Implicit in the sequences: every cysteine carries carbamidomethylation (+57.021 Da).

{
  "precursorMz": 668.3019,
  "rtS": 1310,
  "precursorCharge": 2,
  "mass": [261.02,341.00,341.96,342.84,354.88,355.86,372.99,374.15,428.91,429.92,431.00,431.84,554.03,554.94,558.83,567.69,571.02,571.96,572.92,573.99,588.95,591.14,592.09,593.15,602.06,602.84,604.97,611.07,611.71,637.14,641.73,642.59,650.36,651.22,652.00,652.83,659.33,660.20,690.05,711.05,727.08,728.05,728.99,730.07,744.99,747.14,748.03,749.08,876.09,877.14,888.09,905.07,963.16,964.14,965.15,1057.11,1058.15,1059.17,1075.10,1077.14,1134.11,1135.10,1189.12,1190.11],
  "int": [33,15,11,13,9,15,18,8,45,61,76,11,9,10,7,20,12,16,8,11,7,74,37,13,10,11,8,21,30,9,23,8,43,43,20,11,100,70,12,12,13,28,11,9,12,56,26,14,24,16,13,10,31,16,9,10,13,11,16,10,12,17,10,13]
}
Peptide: NSGNSEGVCGINK, almost certain, 99%
PTMs: only the fixed ones; Formula: C51H86N18O22S; Calculated mass: 1334.5885 Da; Order taken from the database: G10-I11
Peaks accounted for: 261.02: y2, 431.00: y4, 591.14: y5, 690.05: y6, 747.14: y7, 876.09: y8, 963.16: y9, 1077.14: y10, 1134.11: y11, 567.69: y11^2, 611.71: y12^2, 372.99: b4, 588.95: b6, 744.99: b8, 905.07: b9, 1075.10: b11, 1189.12: b12, 573.99: y5-17, 558.83: y11-18^2, 354.88: b4-18, 355.86: b4-17, 571.02: b6-18, 571.96: b6-17, 727.08: b8-18, 728.05: b8-17, 888.09: b9-17, 1057.11: b11-18, 1058.15: b11-17, 659.33: precursor-18^2, 431.84: y4 M+1, 592.09: y5 M+1, 728.99: b8-17 M+1, 748.03: y7 M+1, 877.14: y8 M+1, 964.14: y9 M+1, 1059.17: b11-17 M+1

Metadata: Proteolysis: trypsin. Fragmented by CID. Expect fragment mass errors of up to 0.5 m/z.